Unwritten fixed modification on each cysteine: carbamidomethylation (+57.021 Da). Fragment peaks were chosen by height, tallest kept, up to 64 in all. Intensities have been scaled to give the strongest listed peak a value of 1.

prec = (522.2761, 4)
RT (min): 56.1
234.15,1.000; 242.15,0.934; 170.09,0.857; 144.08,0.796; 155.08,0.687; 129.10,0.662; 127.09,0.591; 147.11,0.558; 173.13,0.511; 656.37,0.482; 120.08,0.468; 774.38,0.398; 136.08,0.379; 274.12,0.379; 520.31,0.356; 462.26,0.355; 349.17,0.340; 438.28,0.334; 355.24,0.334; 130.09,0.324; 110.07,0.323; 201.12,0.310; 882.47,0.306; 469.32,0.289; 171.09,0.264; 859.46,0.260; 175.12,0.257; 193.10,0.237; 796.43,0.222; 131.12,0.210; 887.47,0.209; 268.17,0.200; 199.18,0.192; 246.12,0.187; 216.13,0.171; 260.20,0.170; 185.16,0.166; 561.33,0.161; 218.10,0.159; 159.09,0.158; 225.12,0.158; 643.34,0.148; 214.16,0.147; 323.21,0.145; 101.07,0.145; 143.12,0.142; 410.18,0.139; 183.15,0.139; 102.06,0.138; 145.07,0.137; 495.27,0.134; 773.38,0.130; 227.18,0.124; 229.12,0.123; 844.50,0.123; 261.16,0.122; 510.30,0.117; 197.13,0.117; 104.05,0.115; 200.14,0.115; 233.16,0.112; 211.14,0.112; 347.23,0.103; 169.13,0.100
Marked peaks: imm Q at 101.07, imm H at 110.07, y1-18 at 129.10, y1-17 at 130.09, y1 at 147.11, a2 at 214.16, y2-18 at 216.13, b2-17 at 225.12, y2 at 234.15, b2 at 242.15, y3 at 349.17, b3 at 355.24, y4 at 462.26, y5 at 561.33, y14^2 at 774.38
Likeliest peptide: IQIIATSLCHTDATVIDSK
Est. probability: 90%
Formula: C89H152N24O31S; Mass error: -1.1 ppm; Intensity explained: 33%; Bond coverage: 8 of 18; From protein: All-trans-retinol dehydrogenase [NAD(+)] ADH4 (ADH4, P08319); Residues: 39-57; Neutral mass: 2085.075 Da; Order not shown by the fragments: I1-Q2, I4-A5, T6-T14

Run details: The sample comes from Homo sapiens. The sample: material: liver tissue; method: LC-MS/MS, Q Exactive HF. The protein sample was treated with trypsin for digestion. Ions fragmented via HCD.